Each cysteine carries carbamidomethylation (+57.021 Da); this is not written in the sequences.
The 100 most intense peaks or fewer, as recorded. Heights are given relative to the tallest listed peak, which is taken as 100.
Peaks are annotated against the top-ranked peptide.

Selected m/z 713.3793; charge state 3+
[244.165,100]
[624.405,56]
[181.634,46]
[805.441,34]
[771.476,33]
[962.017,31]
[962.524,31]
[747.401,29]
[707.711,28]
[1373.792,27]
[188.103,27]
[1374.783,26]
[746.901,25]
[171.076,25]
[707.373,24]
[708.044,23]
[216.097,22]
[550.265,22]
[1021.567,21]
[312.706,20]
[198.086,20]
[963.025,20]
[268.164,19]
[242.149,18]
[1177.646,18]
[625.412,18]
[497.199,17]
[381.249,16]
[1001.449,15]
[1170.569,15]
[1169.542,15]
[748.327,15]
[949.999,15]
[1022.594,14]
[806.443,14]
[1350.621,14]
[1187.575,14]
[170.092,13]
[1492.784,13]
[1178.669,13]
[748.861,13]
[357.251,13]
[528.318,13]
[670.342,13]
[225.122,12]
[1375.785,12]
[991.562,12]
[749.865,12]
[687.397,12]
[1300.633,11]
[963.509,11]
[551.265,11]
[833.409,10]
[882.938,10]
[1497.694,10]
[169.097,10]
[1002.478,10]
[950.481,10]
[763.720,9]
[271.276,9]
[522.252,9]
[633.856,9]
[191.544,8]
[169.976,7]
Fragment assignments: y2+ (244.17); y3+ (357.25); y6+ (624.41); y6++ (312.71); y7+ (771.48); y9+ (1021.57); y11+ (1177.65); y13+ (1373.79); y13++ (687.40); y18++ (962.02); b2+ (216.10); y14-NH3++ (747.40); b2-H2O+ (198.09); b5-H2O+ (497.20); b7-NH3+ (748.33); b12-NH3+ (1187.58); b13-NH3+ (1350.62); b14-NH3+ (1497.69); b14-H2O++ (748.86); b17-NH3++ (882.94); a2+ (188.10); p-H2O+++ (707.37); PA internal (169.10); PAV internal (268.16); PAVI internal (381.25); y6+ iso1 (625.41); p-H2O+++ iso1 (707.71); p-H2O+++ iso2 (708.04); y18++ iso1 (962.52); y18++ iso2 (963.03); y13+ iso1 (1374.78); y13+ iso2 (1375.79)
Best hit: QSPSDIHPVGVSYFPAVIPK [90%]
Calculated mass: 2137.1208 Da
Share of listed intensity explained: 61%
Bond coverage: 8 of 19

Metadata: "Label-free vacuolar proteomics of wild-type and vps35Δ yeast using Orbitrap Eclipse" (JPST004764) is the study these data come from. Species sampled: Saccharomyces cerevisiae. Recorded for this sample: strain: BY4741; material: isolated vacuoles; genotype: vps35 deletion; time: stationary phase. The proteins were cleaved with trypsin. Fragmentation: HCD; instrument: Orbitrap Eclipse.